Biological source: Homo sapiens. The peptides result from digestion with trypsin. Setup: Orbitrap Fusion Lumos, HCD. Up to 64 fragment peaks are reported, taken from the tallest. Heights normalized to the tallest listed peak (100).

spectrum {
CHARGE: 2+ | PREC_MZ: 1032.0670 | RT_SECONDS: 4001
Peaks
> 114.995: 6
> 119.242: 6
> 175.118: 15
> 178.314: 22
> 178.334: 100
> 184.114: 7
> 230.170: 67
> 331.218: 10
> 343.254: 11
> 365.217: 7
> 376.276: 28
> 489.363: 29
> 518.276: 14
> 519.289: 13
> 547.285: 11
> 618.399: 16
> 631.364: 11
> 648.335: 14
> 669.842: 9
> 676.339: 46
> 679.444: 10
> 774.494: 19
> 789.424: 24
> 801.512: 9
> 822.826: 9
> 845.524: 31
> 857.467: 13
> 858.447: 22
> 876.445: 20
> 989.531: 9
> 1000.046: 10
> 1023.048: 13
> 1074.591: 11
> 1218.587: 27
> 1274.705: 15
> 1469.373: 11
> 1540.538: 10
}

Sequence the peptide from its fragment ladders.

Precursor m/z 1032.0670, charge 2+, neutral mass 2062.119 Da.

y series | from C-terminus | start H2O + H+ (19.018):
y1 376.276: +357.258 = K(+229.16)
y2 489.363: +113.087 = L/I
y3 618.399: +129.036 = E
y ion 774.494: +156.095 = a gap consistent with R, or G + V
y ion 845.524: +71.030 = A
y ion 1074.591: +229.067 = a gap consistent with D + N
y ion 1274.705: +200.114 = a gap consistent with L/I + S, or T + V
Last y -> MH+ (whole peptide): 788.42 = a gap, left open

b series, read from the N-terminus, beginning at a proton (1.007):
b1 331.218: +330.211 = T with the terminal +229.16
b3 547.285: +216.067 = a gap consistent with D + T, or E + S
b4 676.339: +129.054 = E
b5 789.424: +113.085 = L/I
b6 876.445: +87.021 = S
b7 989.531: +113.086 = L/I
b9 1218.587: +229.056 = a gap consistent with D + N

Partial sequence: [TMT6plex]-T[216.067 Da]ELSL[229.056 Da]A[156.095 Da]ELK[TMT6plex]. L is written for L/I.

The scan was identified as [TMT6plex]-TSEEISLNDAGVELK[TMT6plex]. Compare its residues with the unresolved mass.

216.067 = SE (calculated 216.075)
229.056 = ND (calculated 229.070)
156.095 = GV (calculated 156.090)
Whole peptide: calculated 2062.120 Da, measured 2062.119.

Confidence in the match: very strong
Marked peaks:
whole tag 230.17
b1 331.22
y1 376.28
y2 489.36
a3 519.29
b3 547.29
y3 618.40
a4 648.34
b4 676.34
y5 774.49
b5 789.42
y6 845.52
b6-H2O 858.45
b6 876.45
b7 989.53
precursor-H2O++ 1023.05
y8 1074.59
b9 1218.59
y10 1274.71